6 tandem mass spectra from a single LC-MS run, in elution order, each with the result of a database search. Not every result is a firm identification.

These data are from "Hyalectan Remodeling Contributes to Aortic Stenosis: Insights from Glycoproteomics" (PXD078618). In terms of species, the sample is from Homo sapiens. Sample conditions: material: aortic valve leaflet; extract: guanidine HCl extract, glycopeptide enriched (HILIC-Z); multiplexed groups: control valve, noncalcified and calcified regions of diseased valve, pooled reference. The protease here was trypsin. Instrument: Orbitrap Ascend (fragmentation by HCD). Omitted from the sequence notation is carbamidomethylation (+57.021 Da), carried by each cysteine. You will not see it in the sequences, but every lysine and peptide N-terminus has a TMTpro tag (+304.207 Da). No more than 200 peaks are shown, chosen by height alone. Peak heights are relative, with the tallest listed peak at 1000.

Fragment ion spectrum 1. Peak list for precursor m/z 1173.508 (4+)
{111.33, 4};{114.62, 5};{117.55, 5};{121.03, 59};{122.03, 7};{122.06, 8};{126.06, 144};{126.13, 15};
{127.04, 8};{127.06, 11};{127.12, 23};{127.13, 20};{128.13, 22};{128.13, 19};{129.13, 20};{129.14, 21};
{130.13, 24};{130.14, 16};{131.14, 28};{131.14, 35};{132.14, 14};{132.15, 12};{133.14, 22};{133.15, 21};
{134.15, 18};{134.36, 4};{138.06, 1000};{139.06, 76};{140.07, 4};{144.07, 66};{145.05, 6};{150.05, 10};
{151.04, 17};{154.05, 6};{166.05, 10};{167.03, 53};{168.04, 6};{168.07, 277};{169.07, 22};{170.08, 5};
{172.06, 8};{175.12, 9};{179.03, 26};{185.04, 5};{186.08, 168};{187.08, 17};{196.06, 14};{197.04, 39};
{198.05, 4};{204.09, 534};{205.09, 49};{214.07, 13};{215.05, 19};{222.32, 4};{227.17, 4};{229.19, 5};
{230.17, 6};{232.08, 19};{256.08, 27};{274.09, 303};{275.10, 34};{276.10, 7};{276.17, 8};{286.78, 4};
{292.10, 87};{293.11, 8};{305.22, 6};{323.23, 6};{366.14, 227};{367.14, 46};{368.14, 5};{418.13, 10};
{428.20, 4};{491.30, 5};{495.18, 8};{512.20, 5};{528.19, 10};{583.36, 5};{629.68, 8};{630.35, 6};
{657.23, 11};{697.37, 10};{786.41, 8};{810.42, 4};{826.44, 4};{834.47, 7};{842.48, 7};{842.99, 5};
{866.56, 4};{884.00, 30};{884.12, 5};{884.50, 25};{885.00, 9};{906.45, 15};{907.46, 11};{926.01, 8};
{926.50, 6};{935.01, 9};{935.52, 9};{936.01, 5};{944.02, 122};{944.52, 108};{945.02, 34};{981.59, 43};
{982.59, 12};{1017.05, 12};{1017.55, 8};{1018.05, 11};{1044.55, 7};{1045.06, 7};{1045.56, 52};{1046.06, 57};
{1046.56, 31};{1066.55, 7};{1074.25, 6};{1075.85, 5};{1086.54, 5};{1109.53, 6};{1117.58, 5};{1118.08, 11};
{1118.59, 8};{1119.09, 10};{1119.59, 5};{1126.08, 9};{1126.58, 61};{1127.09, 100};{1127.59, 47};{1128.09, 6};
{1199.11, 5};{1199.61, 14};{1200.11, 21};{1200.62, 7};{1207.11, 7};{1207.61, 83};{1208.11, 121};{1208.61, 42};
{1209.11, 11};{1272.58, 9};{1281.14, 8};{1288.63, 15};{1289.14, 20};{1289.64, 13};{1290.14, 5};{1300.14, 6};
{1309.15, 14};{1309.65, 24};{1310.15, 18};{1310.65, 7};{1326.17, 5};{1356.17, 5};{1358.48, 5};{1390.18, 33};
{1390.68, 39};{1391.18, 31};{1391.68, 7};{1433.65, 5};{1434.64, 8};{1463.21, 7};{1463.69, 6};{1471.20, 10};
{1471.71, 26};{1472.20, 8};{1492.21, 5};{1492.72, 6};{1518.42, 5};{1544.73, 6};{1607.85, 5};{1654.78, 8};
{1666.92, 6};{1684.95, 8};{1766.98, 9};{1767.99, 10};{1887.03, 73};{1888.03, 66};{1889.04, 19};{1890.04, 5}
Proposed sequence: unknown

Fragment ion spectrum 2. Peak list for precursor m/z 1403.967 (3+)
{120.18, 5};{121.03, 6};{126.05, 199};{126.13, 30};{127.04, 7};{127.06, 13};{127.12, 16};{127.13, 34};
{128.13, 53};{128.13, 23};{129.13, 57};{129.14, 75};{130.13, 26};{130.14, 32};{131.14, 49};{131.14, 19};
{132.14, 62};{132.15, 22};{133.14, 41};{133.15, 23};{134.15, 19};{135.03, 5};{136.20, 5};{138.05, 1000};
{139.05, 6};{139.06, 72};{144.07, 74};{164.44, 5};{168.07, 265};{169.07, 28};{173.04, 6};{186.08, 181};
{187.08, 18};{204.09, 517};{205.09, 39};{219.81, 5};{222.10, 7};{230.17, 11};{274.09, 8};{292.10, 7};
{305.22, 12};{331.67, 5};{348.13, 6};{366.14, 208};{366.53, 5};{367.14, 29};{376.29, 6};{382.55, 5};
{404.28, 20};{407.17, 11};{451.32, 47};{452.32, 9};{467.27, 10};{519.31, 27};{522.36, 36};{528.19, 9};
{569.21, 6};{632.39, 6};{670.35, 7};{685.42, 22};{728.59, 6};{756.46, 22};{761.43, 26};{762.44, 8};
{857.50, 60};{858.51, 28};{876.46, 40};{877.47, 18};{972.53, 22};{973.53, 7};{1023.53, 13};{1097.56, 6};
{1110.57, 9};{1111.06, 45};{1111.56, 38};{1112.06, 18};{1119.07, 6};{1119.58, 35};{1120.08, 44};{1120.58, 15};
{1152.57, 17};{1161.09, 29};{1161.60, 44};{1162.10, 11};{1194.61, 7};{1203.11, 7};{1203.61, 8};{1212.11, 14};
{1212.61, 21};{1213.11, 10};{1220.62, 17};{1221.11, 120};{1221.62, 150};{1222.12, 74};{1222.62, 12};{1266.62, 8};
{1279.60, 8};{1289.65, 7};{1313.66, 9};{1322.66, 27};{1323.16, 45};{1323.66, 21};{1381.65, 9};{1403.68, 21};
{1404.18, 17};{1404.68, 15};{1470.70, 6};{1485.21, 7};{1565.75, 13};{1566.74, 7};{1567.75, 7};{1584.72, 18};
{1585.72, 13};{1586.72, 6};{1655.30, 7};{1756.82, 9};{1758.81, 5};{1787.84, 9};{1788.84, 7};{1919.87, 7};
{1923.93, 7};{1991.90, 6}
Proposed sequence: no reliable match

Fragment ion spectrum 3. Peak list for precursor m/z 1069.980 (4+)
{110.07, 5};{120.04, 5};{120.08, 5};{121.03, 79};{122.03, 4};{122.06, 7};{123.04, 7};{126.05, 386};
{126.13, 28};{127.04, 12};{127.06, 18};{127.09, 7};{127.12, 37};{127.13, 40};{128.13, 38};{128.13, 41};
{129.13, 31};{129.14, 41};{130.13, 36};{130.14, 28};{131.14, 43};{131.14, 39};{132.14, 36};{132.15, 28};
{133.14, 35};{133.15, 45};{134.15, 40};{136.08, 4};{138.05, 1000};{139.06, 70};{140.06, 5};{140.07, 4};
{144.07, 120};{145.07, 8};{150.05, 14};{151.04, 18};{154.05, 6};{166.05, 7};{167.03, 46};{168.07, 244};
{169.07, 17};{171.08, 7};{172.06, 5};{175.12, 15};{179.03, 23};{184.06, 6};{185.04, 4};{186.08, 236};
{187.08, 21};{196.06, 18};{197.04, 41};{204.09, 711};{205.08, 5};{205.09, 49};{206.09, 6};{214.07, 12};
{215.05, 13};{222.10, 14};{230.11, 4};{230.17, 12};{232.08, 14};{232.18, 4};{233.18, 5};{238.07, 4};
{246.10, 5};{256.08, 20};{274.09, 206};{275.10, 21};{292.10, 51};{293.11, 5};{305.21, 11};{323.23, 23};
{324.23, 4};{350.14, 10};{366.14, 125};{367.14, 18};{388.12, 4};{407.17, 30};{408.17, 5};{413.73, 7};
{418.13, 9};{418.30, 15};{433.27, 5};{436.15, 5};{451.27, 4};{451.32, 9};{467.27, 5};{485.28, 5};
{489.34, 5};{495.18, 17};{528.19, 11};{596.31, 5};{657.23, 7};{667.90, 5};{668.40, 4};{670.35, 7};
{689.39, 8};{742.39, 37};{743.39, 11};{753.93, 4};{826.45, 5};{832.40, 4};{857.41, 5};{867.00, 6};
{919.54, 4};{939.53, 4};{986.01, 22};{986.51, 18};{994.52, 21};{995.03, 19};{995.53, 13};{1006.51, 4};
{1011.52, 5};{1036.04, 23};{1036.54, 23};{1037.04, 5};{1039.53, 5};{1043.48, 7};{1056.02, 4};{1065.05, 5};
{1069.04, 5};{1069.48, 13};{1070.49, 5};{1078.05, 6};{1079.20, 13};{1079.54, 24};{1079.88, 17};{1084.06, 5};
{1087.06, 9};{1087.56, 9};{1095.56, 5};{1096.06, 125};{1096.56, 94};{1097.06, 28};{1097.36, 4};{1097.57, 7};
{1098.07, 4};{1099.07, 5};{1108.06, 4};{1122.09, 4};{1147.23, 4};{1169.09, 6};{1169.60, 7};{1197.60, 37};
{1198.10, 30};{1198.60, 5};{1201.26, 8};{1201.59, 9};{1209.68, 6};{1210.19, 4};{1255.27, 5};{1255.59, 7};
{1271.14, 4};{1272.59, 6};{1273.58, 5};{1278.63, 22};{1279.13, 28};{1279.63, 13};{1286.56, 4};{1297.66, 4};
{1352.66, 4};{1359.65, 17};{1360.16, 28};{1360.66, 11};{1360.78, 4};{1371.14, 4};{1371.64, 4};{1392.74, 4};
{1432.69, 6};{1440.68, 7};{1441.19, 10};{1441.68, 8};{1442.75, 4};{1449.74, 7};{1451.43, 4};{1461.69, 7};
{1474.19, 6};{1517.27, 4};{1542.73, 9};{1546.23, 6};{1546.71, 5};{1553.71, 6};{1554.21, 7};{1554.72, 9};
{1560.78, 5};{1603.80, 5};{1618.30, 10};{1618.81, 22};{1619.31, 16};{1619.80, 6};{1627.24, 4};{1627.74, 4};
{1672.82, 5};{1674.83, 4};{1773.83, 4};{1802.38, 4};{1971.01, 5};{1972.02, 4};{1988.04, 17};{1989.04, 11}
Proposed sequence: LANLTQGEDQYYLR with an N-glycan of about 2288 Da, composition not settled, taking the precursor as the M+1 isotope peak
Probability: 90%
Not ruled out: none close
Assignments:
138.05  HexNAc fragment
204.09  HexNAc
168.07  HexNAc-2H2O
186.08  HexNAc-H2O
274.09  NeuAc-H2O
1096.06  Y1^2
366.14  HexHexNAc
144.07  HexNAc fragment
1096.56  Y1^2 M+1
139.06  HexNAc fragment M+1
292.10  NeuAc
205.09  HexNAc M+1
133.15  reporter
131.14  reporter
128.13  reporter
129.14  reporter
134.15  reporter
127.13  reporter
131.14  reporter
128.13  reporter
1197.60  Y2^2
127.12  reporter
742.39  y5
132.14  reporter
130.13  reporter
133.14  reporter
129.13  reporter
1198.10  Y2^2 M+1
126.13  reporter
1279.13  Y3^2 M+1
1097.06  Y1^2 M+2
1360.16  Y4^2 M+1
132.15  reporter
130.14  reporter
1278.63  Y3^2
994.52  Y0^2
187.08  HexNAc-H2O M+1
275.10  NeuAc-H2O M+1
995.03  Y0^2 M+1
367.14  HexHexNAc M+1
169.07  HexNAc-2H2O M+1
1988.04  Y0
1359.65  Y4^2
175.12  y1
418.30  b1
995.53  Y0^2 M+2
1279.63  Y3^2 M+2
743.39  y5 M+1
1989.04  Y0 M+1
305.21  cleaved tag
1360.66  Y4^2 M+2
528.19  Hex2HexNAc
145.07  HexNAc fragment M+1
1097.57  Y1^2 M+3
206.09  HexNAc M+2
293.11  NeuAc M+1
1198.60  Y2^2 M+2
230.11  int. TQ

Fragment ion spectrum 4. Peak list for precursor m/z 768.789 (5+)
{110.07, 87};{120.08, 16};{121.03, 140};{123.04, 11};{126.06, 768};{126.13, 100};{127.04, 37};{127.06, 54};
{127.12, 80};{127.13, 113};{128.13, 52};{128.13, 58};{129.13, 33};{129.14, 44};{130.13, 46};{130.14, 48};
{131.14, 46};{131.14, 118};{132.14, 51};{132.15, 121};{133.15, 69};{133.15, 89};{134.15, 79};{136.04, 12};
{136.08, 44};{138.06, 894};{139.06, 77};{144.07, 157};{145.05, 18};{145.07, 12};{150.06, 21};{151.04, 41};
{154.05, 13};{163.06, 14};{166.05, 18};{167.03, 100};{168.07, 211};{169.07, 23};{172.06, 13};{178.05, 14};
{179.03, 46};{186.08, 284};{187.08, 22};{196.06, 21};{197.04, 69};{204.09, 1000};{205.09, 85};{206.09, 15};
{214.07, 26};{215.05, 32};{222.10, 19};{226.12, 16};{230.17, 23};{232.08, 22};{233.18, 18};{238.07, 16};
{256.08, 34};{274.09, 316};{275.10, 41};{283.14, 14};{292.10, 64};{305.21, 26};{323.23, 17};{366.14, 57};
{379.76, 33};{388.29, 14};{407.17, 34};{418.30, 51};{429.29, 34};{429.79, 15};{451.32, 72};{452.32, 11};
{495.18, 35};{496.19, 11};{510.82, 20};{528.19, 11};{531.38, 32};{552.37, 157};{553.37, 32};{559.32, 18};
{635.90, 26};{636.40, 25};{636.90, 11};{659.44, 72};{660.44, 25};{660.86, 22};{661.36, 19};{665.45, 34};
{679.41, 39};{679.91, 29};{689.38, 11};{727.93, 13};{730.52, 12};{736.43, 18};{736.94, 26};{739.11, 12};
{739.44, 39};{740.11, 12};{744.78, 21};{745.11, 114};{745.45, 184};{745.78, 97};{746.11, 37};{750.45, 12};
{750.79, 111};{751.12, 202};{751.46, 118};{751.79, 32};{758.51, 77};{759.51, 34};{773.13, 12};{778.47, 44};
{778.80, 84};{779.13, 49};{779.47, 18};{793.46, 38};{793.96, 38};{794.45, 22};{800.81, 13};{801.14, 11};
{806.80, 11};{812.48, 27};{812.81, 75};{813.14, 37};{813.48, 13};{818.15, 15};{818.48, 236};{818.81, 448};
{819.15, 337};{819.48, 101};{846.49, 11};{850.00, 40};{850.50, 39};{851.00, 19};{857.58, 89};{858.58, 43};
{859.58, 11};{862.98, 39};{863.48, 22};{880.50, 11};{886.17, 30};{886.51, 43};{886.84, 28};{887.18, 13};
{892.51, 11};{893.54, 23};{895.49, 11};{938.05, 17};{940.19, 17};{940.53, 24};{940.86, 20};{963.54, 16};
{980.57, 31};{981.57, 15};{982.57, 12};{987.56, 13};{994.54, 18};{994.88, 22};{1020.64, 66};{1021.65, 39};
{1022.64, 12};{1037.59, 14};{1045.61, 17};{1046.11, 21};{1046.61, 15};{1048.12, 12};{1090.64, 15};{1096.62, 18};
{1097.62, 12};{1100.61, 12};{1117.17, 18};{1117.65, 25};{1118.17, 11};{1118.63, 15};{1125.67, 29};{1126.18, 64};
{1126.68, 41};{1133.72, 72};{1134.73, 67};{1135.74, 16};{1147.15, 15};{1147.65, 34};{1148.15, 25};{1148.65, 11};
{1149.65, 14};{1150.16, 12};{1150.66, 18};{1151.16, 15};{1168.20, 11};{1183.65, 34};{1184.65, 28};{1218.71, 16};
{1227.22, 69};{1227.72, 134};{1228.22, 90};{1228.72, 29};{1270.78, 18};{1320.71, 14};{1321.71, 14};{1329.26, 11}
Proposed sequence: LLQVVYLHSNN(HexNAc4Hex3NeuAc1)ITK
Probability: 90%
Not ruled out: none close
Assignments:
204.09  HexNAc
138.06  HexNAc fragment
818.81  Y1^3 M+1
819.15  Y1^3 M+2
274.09  NeuAc-H2O
186.08  HexNAc-H2O
818.48  Y1^3
168.07  HexNAc-2H2O
751.12  Y0^3 M+1
144.07  HexNAc fragment
552.37  y2
1227.72  Y1^2 M+1
132.15  reporter
751.46  Y0^3 M+2
131.14  reporter
127.13  reporter
750.79  Y0^3
819.48  Y1^3 M+3
126.13  reporter
1228.22  Y1^2 M+2
133.15  reporter
857.58  b5
110.07  immonium H
205.09  HexNAc M+1
127.12  reporter
134.15  reporter
758.51  b4
139.06  HexNAc fragment M+1
451.32  y1
1133.72  b7
659.44  b3
133.15  reporter
1227.22  Y1^2
1134.73  b7 M+1
1020.64  b6
292.10  NeuAc
1126.18  Y0^2 M+1
128.13  reporter
366.14  HexHexNAc
128.13  reporter
418.30  b1
132.14  reporter
130.14  reporter
130.13  reporter
131.14  reporter
129.14  reporter
136.08  immonium Y
886.51  Y2^3 M+1
858.58  b5 M+1
1126.68  Y0^2 M+2
275.10  NeuAc-H2O M+1
850.00  b12^2
679.41  b9^2
1021.65  b6 M+1
850.50  b12^2 M+1
793.46  b11^2
793.96  b11^2 M+1
665.45  y3
759.51  b4 M+1
129.13  reporter
751.79  Y0^3 M+3
553.37  y2 M+1
531.38  b2
980.57  y6
886.17  Y2^3
679.91  b9^2 M+1
1228.72  Y1^2 M+3
1125.67  Y0^2
886.84  Y2^3 M+2
305.21  cleaved tag
736.94  b10^2 M+1
635.90  b8^2
636.40  b8^2 M+1
660.44  b3 M+1
940.53  Y3^3 M+1
169.07  HexNAc-2H2O M+1
893.54  y5
794.45  b11^2 M+2
187.08  HexNAc-H2O M+1
940.86  Y3^3 M+2
851.00  b12^2 M+2
736.43  b10^2
1270.78  b8
559.32  y7^2
940.19  Y3^3
963.54  y6-NH3
1135.74  b7 M+2
981.57  y6 M+1
206.09  HexNAc M+2
887.18  Y2^3 M+3
145.07  HexNAc fragment M+1
1022.64  b6 M+2
982.57  y6 M+2
730.52  a4
636.90  b8^2 M+2
859.58  b5 M+2
452.32  y1 M+1

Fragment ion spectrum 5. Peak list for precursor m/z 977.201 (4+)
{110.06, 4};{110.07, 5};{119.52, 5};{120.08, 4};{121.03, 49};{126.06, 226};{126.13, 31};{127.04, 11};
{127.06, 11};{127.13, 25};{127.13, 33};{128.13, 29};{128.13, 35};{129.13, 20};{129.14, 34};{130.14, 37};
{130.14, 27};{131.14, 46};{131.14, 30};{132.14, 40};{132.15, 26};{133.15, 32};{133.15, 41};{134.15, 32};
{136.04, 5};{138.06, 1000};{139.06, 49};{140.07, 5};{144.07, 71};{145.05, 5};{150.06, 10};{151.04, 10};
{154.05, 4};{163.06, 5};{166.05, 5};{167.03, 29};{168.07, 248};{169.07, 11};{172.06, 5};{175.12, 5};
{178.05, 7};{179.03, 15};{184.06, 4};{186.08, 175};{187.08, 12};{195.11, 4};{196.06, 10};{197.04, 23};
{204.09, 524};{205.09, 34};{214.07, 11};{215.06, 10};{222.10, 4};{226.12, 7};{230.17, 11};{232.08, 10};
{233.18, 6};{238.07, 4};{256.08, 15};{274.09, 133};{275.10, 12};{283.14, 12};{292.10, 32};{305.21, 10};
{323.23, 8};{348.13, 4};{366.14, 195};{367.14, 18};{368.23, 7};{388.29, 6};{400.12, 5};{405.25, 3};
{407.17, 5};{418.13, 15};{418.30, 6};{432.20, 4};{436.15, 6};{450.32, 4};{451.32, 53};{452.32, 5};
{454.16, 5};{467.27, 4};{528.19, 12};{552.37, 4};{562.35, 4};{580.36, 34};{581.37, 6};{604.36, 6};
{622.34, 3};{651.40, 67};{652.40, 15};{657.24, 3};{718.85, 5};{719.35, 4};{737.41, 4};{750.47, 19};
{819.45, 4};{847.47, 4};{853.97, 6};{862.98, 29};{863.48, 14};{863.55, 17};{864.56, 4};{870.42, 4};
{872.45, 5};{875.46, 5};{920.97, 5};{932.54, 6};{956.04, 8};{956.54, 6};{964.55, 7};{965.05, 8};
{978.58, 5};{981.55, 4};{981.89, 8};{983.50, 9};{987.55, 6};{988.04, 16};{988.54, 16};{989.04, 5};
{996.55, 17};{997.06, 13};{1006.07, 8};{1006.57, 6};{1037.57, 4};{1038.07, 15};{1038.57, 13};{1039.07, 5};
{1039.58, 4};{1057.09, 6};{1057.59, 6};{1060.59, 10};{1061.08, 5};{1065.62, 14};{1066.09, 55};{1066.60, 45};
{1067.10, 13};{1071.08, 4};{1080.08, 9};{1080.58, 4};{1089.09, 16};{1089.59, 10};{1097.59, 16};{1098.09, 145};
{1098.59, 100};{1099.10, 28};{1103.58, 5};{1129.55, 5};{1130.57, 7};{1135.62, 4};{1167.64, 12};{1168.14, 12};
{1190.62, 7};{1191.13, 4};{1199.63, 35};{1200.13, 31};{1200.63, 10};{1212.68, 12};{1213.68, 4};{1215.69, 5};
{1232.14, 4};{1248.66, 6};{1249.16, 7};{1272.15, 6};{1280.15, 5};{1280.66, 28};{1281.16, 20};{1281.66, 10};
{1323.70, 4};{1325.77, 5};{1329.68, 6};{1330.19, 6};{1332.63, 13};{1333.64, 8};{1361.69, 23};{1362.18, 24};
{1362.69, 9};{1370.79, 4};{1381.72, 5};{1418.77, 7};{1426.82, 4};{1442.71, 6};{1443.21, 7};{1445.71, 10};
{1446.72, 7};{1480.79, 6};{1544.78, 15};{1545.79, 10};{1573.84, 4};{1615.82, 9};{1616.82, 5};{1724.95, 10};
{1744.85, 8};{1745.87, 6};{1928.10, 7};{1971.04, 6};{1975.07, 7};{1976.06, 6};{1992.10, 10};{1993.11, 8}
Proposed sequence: N(HexNAc4Hex5NeuAc1)M(ox)TLFSDLVAEK
Probability: 90%
Not ruled out: none close
Assignments:
138.06  HexNAc fragment
204.09  HexNAc
168.07  HexNAc-2H2O
366.14  HexHexNAc
186.08  HexNAc-H2O
1098.09  Y1^2
274.09  NeuAc-H2O
1098.59  Y1^2 M+1
144.07  HexNAc fragment
651.40  y3
451.32  y1
139.06  HexNAc fragment M+1
131.14  reporter
133.15  reporter
132.14  reporter
130.14  reporter
128.13  reporter
1199.63  Y2^2
129.14  reporter
580.36  y2
205.09  HexNAc M+1
127.13  reporter
292.10  NeuAc
134.15  reporter
133.15  reporter
126.13  reporter
1200.13  Y2^2 M+1
131.14  reporter
128.13  reporter
1099.10  Y1^2 M+2
1280.66  Y3^2
130.14  reporter
132.15  reporter
127.13  reporter
1362.18  Y4^2 M+1
1361.69  Y4^2
129.13  reporter
1281.16  Y3^2 M+1
750.47  y4
367.14  HexHexNAc M+1
863.55  y5
996.55  Y0^2
652.40  y3 M+1
1065.62  y7
997.06  Y0^2 M+1
528.19  Hex2HexNAc
187.08  HexNAc-H2O M+1
275.10  NeuAc-H2O M+1
1212.68  y8
169.07  HexNAc-2H2O M+1
305.21  cleaved tag
1200.63  Y2^2 M+2
1281.66  Y3^2 M+2
1362.69  Y4^2 M+2
581.37  y2 M+1
452.32  y1 M+1
1213.68  y8 M+1
562.35  y2-H2O
864.56  y5 M+1

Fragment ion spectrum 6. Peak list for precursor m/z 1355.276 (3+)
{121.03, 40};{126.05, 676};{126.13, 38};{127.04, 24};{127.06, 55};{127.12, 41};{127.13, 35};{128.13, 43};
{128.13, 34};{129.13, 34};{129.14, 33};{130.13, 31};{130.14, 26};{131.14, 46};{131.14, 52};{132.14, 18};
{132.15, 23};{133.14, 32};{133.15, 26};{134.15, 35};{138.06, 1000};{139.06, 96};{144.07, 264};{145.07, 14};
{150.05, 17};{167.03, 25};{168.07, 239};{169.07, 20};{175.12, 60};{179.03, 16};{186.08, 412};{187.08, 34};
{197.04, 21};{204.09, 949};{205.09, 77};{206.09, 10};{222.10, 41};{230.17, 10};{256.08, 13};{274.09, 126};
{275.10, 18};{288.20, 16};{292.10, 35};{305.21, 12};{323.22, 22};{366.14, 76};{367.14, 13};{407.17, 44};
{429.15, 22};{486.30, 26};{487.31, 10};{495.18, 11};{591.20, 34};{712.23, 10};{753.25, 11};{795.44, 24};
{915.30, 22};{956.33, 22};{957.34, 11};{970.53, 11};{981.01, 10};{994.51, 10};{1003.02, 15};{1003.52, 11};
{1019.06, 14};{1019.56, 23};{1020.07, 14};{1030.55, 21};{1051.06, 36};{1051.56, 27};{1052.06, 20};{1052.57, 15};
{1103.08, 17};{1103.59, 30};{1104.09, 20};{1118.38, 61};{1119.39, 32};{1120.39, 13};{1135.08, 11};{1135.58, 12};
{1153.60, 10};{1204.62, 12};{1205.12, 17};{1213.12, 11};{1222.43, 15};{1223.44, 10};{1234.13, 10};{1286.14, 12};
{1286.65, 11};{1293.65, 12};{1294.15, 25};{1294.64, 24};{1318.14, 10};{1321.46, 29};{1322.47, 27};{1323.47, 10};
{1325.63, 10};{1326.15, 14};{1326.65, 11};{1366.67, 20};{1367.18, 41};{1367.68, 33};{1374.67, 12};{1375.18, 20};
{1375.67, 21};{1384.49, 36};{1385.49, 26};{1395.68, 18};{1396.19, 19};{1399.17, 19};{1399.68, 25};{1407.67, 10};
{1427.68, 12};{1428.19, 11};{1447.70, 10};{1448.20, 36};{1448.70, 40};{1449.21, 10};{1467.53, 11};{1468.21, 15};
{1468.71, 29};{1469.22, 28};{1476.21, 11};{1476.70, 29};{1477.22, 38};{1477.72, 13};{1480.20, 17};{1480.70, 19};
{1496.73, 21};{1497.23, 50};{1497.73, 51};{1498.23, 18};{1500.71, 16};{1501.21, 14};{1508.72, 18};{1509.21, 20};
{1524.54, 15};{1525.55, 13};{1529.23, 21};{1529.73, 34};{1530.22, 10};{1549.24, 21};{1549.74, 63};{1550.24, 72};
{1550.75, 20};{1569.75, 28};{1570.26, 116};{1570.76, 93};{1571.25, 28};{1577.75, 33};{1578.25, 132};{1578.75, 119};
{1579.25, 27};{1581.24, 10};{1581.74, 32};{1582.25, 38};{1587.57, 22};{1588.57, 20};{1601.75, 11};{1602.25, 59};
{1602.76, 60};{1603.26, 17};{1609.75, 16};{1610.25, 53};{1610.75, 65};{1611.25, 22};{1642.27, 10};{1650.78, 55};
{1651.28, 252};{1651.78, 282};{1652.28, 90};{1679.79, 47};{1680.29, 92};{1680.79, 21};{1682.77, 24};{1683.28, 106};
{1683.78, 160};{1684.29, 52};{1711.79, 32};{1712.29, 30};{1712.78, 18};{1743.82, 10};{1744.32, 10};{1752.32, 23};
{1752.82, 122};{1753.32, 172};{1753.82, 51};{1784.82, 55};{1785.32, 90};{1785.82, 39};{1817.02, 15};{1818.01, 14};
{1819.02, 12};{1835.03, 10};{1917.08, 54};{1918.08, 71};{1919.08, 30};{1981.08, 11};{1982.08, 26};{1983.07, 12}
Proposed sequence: M(ox)IEN(HexNAc3Hex6NeuAc2)GSLSFLPTLR as its M+2 isotope
Probability: 90%
Not ruled out: none close
Assignments:
138.06  HexNAc fragment
204.09  HexNAc
186.08  HexNAc-H2O
144.07  HexNAc fragment
168.07  HexNAc-2H2O
274.09  NeuAc-H2O
139.06  HexNAc fragment M+1
205.09  HexNAc M+1
366.14  HexHexNAc
175.12  y1
131.14  reporter
131.14  reporter
128.13  reporter
127.12  reporter
126.13  reporter
1051.06  Y1^2
127.13  reporter
292.10  NeuAc
134.15  reporter
187.08  HexNAc-H2O M+1
128.13  reporter
129.13  reporter
129.14  reporter
133.14  reporter
130.13  reporter
1051.56  Y1^2 M+1
130.14  reporter
133.15  reporter
486.30  y4
132.15  reporter
1052.06  Y1^2 M+2
169.07  HexNAc-2H2O M+1
1396.19  Y5^2 M+1
1395.68  Y5^2
275.10  NeuAc-H2O M+1
132.14  reporter
288.20  y2
1052.57  Y1^2 M+3
145.07  HexNAc fragment M+1
367.14  HexHexNAc M+1
305.21  cleaved tag
206.09  HexNAc M+2
487.31  y4 M+1